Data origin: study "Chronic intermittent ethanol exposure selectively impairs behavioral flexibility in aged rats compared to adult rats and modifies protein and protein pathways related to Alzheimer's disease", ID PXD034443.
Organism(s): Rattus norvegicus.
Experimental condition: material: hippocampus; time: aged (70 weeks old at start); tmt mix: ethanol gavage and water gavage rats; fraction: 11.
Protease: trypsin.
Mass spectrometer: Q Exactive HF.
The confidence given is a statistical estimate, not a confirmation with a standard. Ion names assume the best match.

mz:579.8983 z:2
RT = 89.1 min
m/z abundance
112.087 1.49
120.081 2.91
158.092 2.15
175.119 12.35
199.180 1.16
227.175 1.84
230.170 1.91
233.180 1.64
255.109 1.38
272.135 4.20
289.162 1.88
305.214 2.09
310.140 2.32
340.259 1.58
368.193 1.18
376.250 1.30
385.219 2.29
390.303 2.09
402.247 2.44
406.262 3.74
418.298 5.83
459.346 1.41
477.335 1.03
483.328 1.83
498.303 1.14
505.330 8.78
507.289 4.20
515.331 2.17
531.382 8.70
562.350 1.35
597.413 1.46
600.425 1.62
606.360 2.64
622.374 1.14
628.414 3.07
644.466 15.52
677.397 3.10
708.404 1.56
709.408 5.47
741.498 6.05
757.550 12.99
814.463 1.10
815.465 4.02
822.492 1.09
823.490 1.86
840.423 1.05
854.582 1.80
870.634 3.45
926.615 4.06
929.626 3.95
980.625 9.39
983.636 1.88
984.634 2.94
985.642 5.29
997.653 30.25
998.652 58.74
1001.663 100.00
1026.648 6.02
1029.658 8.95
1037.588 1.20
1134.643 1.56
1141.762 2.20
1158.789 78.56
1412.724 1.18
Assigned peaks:
175.119,y(1) +R
289.162,y(2) +N
402.247,y(3) +L
515.331,y(4) +L
628.414,y(5) +L
741.498,y(6) +L
418.298,b(1) +[+304.2071]-L
531.382,b(2) +L
644.466,b(3) +L
757.550,b(4) +L
870.634,b(5) +L
158.092,y(1)-NH3
272.135,y(2)-NH3
385.219,y(3)-NH3
498.303,y(4)-NH3
390.303,a(1)
1158.789,precursor
112.087,immonium R-NH3
305.214,tag ion
Peptide call: [+304.2071]-LLLLLNR, 90%; or [+304.2071]-ILLLLNR, 10%
Modified residues: a TMTpro tag on the N-terminus
Precursor mass error: -0.0 ppm
Bond coverage: 6 of 6
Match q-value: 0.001
Residues whose order the peaks leave open: none